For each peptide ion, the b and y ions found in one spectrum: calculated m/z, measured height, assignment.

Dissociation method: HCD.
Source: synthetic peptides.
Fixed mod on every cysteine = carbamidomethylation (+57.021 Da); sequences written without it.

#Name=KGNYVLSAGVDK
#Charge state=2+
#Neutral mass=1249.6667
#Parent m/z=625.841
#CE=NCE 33
m/z, RelativeIntensity, assignment
147.113, 50, y1
186.124, 11, b2
262.140, 100, y2
300.167, 12, b3
361.208, 13, y3
381.711, 2, b7^2
417.229, 1, b8^2
418.230, 42, y4
445.740, 2, b9^2
463.230, 17, b4
489.267, 33, y5
562.298, 26, b5
576.299, 70, y6
675.382, 23, b6
689.383, 82, y7
762.414, 11, b7
788.451, 55, y8
833.452, 12, b8
890.473, 35, b9
951.515, 24, y9
989.541, 23, b10
1065.557, 20, y10
1104.568, 26, b11
1122.579, 66, y11
END

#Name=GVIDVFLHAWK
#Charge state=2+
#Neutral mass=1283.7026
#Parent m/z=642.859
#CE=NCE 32
m/z, RelativeIntensity, assignment
147.113, 22, y1
157.097, 44, b2
270.181, 15, b3
333.192, 24, y2
385.208, 30, b4
401.224, 4, y6^2
404.229, 26, y3
450.758, 12, y7^2
484.277, 8, b5
508.272, 20, y8^2
541.288, 43, y4
564.814, 41, y9^2
614.348, 3, y10^2
631.345, 4, b6
654.372, 33, y5
744.429, 2, b7
801.441, 77, y6
881.488, 5, b8
900.509, 42, y7
952.525, 9, b9
1015.536, 100, y8
1128.620, 40, y9
1138.604, 5, b10
END

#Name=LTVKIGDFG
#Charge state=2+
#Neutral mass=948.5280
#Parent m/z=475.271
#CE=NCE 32
m/z, RelativeIntensity, assignment
215.139, 51, b2
223.108, 27, y2
442.302, 25, b4
508.240, 24, y5
555.386, 12, b5
612.408, 6, b6
636.335, 66, y6
727.435, 50, b7
735.404, 100, y7
836.451, 61, y8
END

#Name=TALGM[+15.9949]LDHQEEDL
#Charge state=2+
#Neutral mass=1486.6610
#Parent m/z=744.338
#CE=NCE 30
m/z, RelativeIntensity, assignment
132.102, 20, y1
173.092, 100, b2
247.129, 42, y2
286.176, 18, b3
343.198, 7, b4
376.171, 6, y3
490.233, 6, b5
492.234, 6, b9^2
556.756, 15, b10^2
621.277, 4, b11^2
658.295, 13, y11^2
678.790, 21, b12^2
770.332, 12, y6
855.403, 6, b8
885.358, 12, y7
998.443, 13, y8
1112.504, 14, b10
1202.499, 54, y10
1241.547, 10, b11
1315.583, 14, y11
1356.574, 12, b12
END

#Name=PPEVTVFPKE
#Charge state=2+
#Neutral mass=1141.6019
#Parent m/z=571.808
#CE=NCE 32
m/z, RelativeIntensity, assignment
148.060, 10, y1
195.113, 10, b2
276.155, 31, y2
324.155, 24, b3
373.208, 94, y3
423.224, 37, b4
498.282, 3, b9^2
520.277, 28, y4
523.282, 48, y9^2
524.271, 25, b5
619.345, 5, y5
623.340, 74, b6
720.393, 14, y6
770.408, 100, b7
819.461, 19, y7
948.504, 12, y8
1045.556, 31, y9
END

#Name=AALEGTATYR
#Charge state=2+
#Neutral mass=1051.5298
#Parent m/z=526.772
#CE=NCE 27
m/z, RelativeIntensity, assignment
143.081, 18, b2
175.119, 3, y1
256.166, 30, b3
338.182, 4, y2
385.208, 10, b4
399.193, 2, y7^2
439.230, 8, y3
455.735, 25, y8^2
491.254, 2, y9^2
510.267, 15, y4
611.315, 13, y5
668.336, 100, y6
797.379, 63, y7
910.463, 17, y8
981.500, 1, y9
END

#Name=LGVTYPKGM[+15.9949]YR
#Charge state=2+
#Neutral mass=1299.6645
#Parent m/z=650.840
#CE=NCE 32
m/z, RelativeIntensity, assignment
171.113, 12, b2
175.119, 5, y1
270.181, 12, b3
335.671, 2, y5^2
338.182, 3, y2
371.229, 16, b4
384.197, 33, y6^2
465.729, 14, y7^2
516.253, 16, y8^2
534.292, 7, b5
542.239, 11, y4
565.787, 8, y9^2
594.298, 18, y10^2
670.334, 7, y5
767.387, 100, y6
930.450, 20, y7
1031.498, 20, y8
1130.566, 2, y9
1187.588, 2, y10
END